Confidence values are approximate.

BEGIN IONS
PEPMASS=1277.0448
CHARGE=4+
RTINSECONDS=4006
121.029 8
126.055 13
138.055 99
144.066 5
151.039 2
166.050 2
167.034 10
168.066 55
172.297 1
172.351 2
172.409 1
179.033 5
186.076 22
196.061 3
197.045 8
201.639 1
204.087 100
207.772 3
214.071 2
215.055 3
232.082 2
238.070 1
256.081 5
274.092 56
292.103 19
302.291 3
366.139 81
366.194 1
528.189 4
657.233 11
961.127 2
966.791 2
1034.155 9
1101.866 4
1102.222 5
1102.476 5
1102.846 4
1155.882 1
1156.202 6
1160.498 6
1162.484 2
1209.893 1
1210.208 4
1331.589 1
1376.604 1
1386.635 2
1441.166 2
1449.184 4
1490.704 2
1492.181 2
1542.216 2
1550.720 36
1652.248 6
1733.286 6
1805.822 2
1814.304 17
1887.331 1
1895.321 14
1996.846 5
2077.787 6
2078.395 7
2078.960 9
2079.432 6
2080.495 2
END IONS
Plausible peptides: unknown
Neutral mass: 5104.150 Da

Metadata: Derived from Homo sapiens. Recorded for this sample: material: sural nerve. Peptides were produced with trypsin as the protease. Instrument: Q Exactive HF, HCD.